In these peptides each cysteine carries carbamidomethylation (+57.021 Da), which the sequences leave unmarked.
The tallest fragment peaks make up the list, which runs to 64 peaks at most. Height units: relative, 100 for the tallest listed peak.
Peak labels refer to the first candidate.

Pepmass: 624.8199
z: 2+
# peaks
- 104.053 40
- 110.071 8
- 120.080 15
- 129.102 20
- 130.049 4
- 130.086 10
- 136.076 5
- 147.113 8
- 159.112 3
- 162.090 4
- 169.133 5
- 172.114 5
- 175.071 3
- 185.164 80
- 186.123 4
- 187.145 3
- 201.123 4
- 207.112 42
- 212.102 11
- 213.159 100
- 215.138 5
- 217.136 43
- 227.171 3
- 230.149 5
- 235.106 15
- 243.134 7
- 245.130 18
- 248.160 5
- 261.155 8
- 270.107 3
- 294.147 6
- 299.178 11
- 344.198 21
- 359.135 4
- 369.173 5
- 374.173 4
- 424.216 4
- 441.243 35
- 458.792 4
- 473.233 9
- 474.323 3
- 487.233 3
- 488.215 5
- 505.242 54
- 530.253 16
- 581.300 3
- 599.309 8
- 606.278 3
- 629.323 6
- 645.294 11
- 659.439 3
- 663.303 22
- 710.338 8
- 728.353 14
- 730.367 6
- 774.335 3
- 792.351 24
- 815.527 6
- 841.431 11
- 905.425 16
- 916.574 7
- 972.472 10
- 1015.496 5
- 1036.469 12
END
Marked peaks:
  147.113 y1 +K
  294.147 y2 +M[Oxidation]
  505.242 y4 +PN
  606.278 y5 +T
  663.303 y6 +G
  792.351 y7 +E
  905.425 y8 +L
  1036.469 y9 +M
  213.159 b2 +VL
  344.198 b3 +M
  841.431 b8
  129.102 y1-H2O
  130.086 y1-NH3
  230.149 y2-CH4SO
  441.243 y4-CH4SO
  487.233 y4-H2O
  488.215 y4-NH3
  599.309 y6-CH4SO
  645.294 y6-H2O
  728.353 y7-CH4SO
  774.335 y7-H2O
  972.472 y9-CH4SO
  185.164 a2
  212.102 PN internal
  215.138 LE-CO internal
  217.136 LM-CO internal
  243.134 LE internal
  245.130 LM internal
  359.135 PNM[Oxidation] internal
  374.173 MLE internal
  104.053 imm M
Match: VLMLEGTPNM[Oxidation]K
P(correct): 99%
Modified residues: oxidation on M10
Molecular formula: C53H93N13O17S2
Calculated monoisotopic mass: 1247.6254 Da
Precursor mass error: -0.1 ppm
Explained intensity: 73%
Bond coverage: 9 of 10
Neutral mass: 1247.625 Da

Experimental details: The proteins were cleaved with trypsin. Mass spectrometer: Q Exactive. Where isotope peaks gave a fragment's charge, it was converted to its singly charged m/z.